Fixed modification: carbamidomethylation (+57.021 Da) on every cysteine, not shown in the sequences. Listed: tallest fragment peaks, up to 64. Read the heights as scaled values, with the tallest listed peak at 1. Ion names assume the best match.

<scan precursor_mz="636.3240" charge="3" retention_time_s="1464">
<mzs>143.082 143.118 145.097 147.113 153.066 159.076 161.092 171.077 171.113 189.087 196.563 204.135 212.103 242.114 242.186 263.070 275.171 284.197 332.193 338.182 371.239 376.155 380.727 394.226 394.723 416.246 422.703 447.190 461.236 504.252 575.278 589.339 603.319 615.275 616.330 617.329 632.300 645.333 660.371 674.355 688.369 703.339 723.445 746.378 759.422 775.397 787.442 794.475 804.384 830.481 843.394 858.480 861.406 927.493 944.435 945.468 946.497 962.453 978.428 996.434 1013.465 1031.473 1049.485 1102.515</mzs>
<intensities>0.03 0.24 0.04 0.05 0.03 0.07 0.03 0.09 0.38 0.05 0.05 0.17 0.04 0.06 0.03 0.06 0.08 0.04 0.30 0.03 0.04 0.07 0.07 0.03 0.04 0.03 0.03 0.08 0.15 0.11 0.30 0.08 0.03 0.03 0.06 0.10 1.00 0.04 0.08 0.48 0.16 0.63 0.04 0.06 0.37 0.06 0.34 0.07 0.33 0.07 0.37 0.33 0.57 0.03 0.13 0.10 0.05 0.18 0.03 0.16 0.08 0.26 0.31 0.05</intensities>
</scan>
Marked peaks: a2 at 143.118, y1 at 147.113, AS internal at 159.076, ST-28 internal at 161.092, ST-18 internal at 171.077, b2 at 171.113, ST internal at 189.087, y2 at 204.135, LK internal at 242.186, DM[Oxidation] internal at 263.070, y3 at 275.171, b3 at 284.197, y4 at 332.193, DM[Oxidation]L internal at 376.155, b7^2+ at 394.226, DM[Oxidation]LA internal at 447.190, y5 at 461.236, LKDM[Oxidation] internal at 504.252, y6 at 575.278, y7-17 at 615.275, y7 at 632.300, b6 at 674.355, y8 at 703.339, b7-64 at 723.445, b7 at 787.442, b8-64 at 794.475, y9 at 804.384, a8 at 830.481, y10-18 at 843.394, b8 at 858.480, y10 at 861.406, b9-18 at 927.493, y11-18 at 944.435, y11 at 962.453, y12-18 at 1031.473, y12 at 1049.485, y13-18 at 1102.515
Candidate: VALKDM[Oxidation]LASTGTAGNEGAGK
Confidence: 99%
PTMs: oxidation on M6
Matched intensity: 79%
Bonds covered: 16 of 19
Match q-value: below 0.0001
Protein match: Uncharacterized protein (SMACR_06294, A0A8S9A3K9)
Position in protein: 128-147
Organism: Sordaria macrospora
Order not fixed by the main ion series: V1-A2, K4-M6

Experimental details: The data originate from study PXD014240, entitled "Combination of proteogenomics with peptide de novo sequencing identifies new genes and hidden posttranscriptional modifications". Species sampled: Sordaria macrospora. Sample conditions: strain: R19027 (wild type); genotype: wild type; genome: PRJNA391581; material: mycelium; time: 7 days; medium: BMM liquid medium; method: trypsin digestion, pH 8. The proteins underwent trypsin digestion.